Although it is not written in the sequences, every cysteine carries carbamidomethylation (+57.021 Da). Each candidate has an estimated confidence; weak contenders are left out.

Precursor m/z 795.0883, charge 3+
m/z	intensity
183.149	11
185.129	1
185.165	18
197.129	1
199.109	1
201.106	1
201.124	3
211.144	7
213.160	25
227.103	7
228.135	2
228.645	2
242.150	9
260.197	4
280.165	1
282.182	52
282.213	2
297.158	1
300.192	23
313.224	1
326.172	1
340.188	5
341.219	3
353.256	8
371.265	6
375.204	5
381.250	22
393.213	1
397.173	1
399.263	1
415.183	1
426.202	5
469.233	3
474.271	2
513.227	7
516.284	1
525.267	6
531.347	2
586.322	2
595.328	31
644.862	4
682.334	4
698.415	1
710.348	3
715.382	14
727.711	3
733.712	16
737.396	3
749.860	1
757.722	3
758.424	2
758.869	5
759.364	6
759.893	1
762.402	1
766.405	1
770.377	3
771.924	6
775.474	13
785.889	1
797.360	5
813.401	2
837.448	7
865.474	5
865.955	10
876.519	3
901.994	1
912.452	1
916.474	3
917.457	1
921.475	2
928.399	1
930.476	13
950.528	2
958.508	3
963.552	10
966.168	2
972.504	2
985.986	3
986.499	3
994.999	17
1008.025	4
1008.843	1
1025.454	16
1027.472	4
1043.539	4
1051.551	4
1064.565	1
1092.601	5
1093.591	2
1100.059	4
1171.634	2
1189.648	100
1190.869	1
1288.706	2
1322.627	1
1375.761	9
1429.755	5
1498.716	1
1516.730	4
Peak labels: 185.129 = b2, 282.182 = b3, 340.188 = internal PLE, 375.204 = internal FNL, 469.233 = internal PLEE, 715.382 = y12^2+, 733.712 = y19^3+, 758.424 = y6, 771.924 = y13^2+, 837.448 = y14^2+, 865.955 = y15^2+, 921.475 = y16-H2O^2+, 930.476 = y16^2+, 958.508 = y8, 985.986 = y17-H2O^2+, 994.999 = y17^2+, 1051.551 = b10, 1100.059 = y19^2+, 1429.755 = y12
Suggested sequence: IAPLEEGMLPFNLAEAQRQQK
P(correct): 99%
Other candidates: none
PTMs: none
Theoretical neutral mass: 2382.2366 Da
Bond coverage: 11 of 20
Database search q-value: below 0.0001
Organism: Mus musculus
Order not shown by the fragments: I1-A2, F11-L13, A14-E15, A16-K21

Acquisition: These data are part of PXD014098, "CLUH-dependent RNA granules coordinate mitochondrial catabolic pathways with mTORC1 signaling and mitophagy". Taxonomy: Mus musculus. Experimental condition: material: primary hepatocytes; genotype: liver-specific Cluh knockout. Enzyme used for proteolysis: trypsin. Instrument: Q Exactive; fragmentation: HCD.